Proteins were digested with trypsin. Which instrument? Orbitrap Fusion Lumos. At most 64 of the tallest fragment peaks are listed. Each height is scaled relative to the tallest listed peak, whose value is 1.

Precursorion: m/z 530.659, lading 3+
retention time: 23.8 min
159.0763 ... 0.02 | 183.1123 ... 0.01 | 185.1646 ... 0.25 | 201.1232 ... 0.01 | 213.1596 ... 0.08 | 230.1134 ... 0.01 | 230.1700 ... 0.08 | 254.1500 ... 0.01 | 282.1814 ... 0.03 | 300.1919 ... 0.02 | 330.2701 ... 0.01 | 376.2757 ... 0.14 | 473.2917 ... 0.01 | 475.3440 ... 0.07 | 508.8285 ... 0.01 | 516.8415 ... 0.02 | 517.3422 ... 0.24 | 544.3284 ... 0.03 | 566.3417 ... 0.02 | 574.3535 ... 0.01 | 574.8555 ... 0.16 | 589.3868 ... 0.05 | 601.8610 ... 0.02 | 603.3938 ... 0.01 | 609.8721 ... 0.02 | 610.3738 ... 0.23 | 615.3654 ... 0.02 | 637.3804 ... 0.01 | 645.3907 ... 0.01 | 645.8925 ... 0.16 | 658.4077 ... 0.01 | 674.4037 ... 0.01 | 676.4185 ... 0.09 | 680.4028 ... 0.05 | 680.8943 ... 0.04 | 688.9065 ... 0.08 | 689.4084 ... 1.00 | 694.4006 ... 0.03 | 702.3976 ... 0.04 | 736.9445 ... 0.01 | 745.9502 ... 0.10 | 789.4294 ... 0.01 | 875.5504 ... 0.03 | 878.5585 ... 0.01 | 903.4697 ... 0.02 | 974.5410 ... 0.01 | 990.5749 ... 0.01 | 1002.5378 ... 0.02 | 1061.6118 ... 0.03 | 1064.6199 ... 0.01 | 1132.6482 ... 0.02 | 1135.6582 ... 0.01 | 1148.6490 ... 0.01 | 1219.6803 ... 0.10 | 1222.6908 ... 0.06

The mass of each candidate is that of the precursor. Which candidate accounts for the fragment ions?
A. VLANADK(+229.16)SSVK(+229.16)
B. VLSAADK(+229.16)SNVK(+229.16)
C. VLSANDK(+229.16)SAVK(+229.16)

VLSAADK(+229.16)SNVK(+229.16), choice B. For the b and y ions, the match counts are 5 for A, 12 for B and 8 for C.

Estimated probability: 99%
Ions assigned:
376.2757: y1
475.3440: y2
589.3868: y3
676.4185: y4
517.3422: y5^2
574.8555: y6^2
610.3738: y7^2
645.8925: y8^2
689.4084: y9^2
745.9502: y10^2
213.1596: b2
300.1919: b3
658.4077: y4-H2O
508.8285: y5-NH3^2
566.3417: y6-NH3^2
601.8610: y7-NH3^2
637.3804: y8-NH3^2
680.4028: y9-H2O^2
680.8943: y9-NH3^2
736.9445: y10-H2O^2
282.1814: b3-H2O
185.1646: a2
159.0763: internal SA
183.1123: internal LS-H2O
201.1232: internal LS
230.1134: internal SAA
473.2917: internal DK(+229.16)
544.3284: internal ADK(+229.16)
615.3654: internal AADK(+229.16)
230.1700: cleaved tag